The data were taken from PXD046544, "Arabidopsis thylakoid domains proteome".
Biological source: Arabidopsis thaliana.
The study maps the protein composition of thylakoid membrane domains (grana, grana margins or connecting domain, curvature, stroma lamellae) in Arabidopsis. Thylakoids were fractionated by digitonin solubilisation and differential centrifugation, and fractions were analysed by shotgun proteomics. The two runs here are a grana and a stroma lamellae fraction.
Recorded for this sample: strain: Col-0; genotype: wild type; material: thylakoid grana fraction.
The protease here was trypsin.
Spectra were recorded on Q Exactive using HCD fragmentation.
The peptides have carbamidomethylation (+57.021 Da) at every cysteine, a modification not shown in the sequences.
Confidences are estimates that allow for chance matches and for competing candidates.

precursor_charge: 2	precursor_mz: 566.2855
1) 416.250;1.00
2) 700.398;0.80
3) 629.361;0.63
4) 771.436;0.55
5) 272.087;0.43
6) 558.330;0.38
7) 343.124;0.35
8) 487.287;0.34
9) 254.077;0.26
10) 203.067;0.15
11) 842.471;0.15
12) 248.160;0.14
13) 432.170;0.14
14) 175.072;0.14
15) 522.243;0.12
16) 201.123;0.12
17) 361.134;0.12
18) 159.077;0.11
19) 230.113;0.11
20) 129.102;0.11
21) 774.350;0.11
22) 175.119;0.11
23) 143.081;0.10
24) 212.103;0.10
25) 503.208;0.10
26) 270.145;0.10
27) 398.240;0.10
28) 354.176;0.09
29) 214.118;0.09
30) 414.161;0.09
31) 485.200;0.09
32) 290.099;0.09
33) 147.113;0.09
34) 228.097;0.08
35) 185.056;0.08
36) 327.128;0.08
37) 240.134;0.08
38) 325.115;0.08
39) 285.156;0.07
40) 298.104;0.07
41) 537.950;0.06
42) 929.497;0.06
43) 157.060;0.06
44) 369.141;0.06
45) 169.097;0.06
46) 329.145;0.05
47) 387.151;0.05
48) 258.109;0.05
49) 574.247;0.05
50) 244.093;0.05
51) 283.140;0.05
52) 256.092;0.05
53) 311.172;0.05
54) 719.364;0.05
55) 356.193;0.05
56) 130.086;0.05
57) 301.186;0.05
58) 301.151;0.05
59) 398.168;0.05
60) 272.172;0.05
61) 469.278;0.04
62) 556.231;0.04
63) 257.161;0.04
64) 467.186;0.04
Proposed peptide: DSSAAAAAAPATK
Match probability: 99%
Molecular formula: C46H78N14O19 | Mass error: -0.3 ppm | Matched intensity: 75% | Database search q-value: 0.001 | Source protein: Photosystem I reaction center subunit II-1, chloroplastic (psaD1, Q9S7H1) | Precursor neutral mass: 1130.556 Da
Fragment annotation: y(1)-18 (129.10), y(1)-17 (130.09), int(AA) (143.08), y(1) (147.11), int(SA) (159.08), int(AP) (169.10), a(2) (175.07), b(2)-18 (185.06), b(2) (203.07), int(SAA-18) (212.10), int(AAA) (214.12), int(SAA) (230.11), int(AAP) (240.13), y(2) (248.16), int(PAT) (270.15), b(3)-18 (272.09), int(AAAA) (285.16), b(3) (290.10), int(SAAA) (301.15), y(3)-18 (301.19), int(AAAP) (311.17), b(4)-18 (343.12), b(4) (361.13), y(4)-18 (398.24), b(5)-18 (414.16), y(4) (416.25), b(5) (432.17), y(5)-18 (469.28), b(6)-18 (485.20), y(5) (487.29), b(6) (503.21), b(7)-18 (556.23), b(7) (574.25), y(7) (629.36), y(8) (700.40), y(9) (771.44), y(10) (842.47), y(11) (929.50)